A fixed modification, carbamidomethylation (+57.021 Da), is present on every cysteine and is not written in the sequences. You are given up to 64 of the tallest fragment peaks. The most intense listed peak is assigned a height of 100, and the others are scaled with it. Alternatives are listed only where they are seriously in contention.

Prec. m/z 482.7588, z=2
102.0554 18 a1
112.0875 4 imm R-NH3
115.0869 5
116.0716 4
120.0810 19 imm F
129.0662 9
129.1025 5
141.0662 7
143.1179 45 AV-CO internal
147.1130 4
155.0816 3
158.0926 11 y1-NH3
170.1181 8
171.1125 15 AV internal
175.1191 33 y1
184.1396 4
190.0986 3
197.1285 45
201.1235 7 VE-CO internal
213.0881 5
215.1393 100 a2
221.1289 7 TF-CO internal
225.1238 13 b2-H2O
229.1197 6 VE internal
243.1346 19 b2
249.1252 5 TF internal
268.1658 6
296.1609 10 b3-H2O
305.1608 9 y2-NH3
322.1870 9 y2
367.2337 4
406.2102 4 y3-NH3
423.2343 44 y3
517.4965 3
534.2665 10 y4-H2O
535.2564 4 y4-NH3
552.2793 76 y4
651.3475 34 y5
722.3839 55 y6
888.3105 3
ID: ELAVETFR
ID confidence: very strong
Runners-up: none
Modified residues: none | Precursor error: +0.5 ppm | Backbone bonds with an ion: 6 of 7 | Source protein: Pyrroline-5-carboxylate reductase (proC, Q0K740) | Residues: 207-214 | Taxon: Cupriavidus necator | Neutral mass: 963.503 Da | Order not fixed by the main ion series: E1-L2

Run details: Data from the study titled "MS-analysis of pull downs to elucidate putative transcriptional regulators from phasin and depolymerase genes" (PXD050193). The sample under study is from Cupriavidus necator H16. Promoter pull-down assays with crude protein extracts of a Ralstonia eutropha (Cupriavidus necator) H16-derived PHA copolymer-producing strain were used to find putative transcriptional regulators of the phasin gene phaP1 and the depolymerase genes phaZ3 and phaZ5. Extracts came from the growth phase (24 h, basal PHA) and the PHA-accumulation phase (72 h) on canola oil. Sample details: strain: Re2058/pCB113 (derived from H16); material: promoter pull-down eluate from crude protein extract; medium: mineral salts medium with canola oil and urea; treatment: promoter DNA pull-down. Cleavage enzyme: trypsin. MS used: Q Exactive HF. Multiply charged fragments may be listed at their singly charged m/z, since the data were charge-deconvoluted.